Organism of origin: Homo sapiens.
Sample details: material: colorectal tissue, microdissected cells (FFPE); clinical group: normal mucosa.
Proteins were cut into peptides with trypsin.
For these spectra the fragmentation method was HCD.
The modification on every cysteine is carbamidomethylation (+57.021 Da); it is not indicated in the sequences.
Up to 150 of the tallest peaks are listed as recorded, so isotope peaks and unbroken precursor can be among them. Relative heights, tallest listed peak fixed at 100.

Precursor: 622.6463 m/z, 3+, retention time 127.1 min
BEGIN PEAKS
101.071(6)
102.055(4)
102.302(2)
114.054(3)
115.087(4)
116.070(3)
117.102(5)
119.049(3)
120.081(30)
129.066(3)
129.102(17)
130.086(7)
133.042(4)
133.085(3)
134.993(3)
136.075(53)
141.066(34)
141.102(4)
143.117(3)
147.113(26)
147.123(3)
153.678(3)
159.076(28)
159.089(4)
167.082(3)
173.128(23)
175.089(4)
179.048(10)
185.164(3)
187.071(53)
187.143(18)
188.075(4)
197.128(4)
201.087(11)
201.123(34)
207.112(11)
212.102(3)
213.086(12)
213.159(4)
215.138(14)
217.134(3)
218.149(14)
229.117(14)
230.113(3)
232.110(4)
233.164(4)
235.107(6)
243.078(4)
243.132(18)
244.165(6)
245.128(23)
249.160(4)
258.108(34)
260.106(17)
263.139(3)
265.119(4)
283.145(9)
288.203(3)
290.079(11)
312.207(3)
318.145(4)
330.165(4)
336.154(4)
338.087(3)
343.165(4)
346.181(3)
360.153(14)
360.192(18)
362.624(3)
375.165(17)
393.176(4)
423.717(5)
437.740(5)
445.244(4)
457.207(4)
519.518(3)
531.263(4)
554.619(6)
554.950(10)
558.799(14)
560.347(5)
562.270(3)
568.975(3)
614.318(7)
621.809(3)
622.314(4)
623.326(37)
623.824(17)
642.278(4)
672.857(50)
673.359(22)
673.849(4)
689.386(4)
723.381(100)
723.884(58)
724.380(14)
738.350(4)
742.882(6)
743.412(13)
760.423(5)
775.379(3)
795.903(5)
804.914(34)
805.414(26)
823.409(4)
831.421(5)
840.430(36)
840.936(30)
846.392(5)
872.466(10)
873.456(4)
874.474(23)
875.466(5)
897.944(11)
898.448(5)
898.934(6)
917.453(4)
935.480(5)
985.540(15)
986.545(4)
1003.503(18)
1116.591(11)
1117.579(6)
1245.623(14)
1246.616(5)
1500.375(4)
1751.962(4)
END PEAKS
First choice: ADAYTVELENAESRVAK
Certainty: 99%
Chemical formula: C79H128N22O30; Precursor mass error: +0.2 ppm; Matched intensity: 61%; Bonds covered: 14 of 16; Source protein: Nesprin-2 (SYNE2, Q8WXH0); Taxon: Homo sapiens; Observed mass: 1864.917 Da; Order not fixed by the main ion series: S13-V15
Ion assignments: 147.113 = y1 +K | 218.149 = y2 +A | 560.347 = y5 +SRV | 689.386 = y6 +E | 760.423 = y7 +A | 874.474 = y8 +N | 437.740 = y8^2 | 1003.503 = y9 +E | 1116.591 = y10 +L | 558.799 = y10^2 | 1245.623 = y11 +E | 672.857 = y12^2 +V | 723.381 = y13^2 +T | 804.914 = y14^2 +Y | 840.430 = y15^2 +A | 897.944 = y16^2 +D | 187.071 = b2 +AD | 258.108 = b3 +A | 129.102 = y1-H2O | 130.086 = y1-NH3 | 201.123 = y2-NH3 | 743.412 = y7-NH3 | 614.318 = y11-H2O^2 | 795.903 = y14-H2O^2 | 831.421 = y15-H2O^2 | 159.076 = a2 | 230.113 = a3 | 201.087 = internal AE | 207.112 = internal AY-CO | 215.138 = internal EL-CO | 229.117 = internal VE | 235.107 = internal AY | 243.132 = internal EL | 265.119 = internal YT | 318.145 = internal AYT-H2O | 330.165 = internal TVE | 336.154 = internal AYT | 102.055 = E immonium | 136.075 = Y immonium | 188.075 = b2 13C | 673.359 = y12^2 13C | 723.884 = y13^2 13C | 724.380 = y13^2 13C2 | 805.414 = y14^2 13C | 840.936 = y15^2 13C | 898.448 = y16^2 13C | 1246.616 = y11 13C